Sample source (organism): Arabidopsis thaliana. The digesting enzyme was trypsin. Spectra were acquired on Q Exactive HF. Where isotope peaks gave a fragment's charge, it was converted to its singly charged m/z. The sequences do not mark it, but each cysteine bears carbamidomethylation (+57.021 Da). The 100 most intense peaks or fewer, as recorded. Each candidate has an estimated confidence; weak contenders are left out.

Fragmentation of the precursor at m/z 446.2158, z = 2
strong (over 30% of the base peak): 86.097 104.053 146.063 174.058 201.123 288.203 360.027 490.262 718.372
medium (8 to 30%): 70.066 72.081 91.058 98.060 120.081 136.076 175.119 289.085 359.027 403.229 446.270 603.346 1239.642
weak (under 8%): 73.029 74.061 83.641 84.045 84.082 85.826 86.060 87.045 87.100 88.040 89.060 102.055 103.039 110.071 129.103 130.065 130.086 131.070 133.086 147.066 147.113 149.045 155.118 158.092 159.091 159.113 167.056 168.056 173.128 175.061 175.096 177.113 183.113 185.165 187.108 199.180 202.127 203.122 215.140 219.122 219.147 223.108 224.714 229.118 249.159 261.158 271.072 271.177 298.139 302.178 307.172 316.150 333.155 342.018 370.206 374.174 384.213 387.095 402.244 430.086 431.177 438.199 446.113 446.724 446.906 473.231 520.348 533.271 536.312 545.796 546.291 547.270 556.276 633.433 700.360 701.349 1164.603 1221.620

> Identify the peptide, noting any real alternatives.
(ac)-MDLSDIR
Posterior probability: 0.99

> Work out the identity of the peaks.
86.097  imm L/I
87.100  imm L/I 13C
88.040  imm D
104.053  imm M
146.063  a1
147.066  a1 13C
158.092  y1-NH3
173.128  internal LS-CO
174.058  b1
175.061  b1 13C
175.119  y1
183.113  internal LS-H2O
201.123  internal LS
202.127  internal LS 13C
229.118  internal DL
271.072  b2-H2O
271.177  y2-NH3
288.203  y2
289.085  b2
298.139  internal DLS-H2O
302.178  y5(2+)
316.150  internal DLS
374.174  a3
403.229  y3
431.177  internal DLSD
473.231  y4-NH3
490.262  y4
603.346  y5
700.360  y6-H2O
701.349  y6-NH3
718.372  y6

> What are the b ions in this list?
b1 and b2.

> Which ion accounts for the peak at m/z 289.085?
That's b2 at m/z 289.085, in other words the first 2 residues (MD), charge 1+.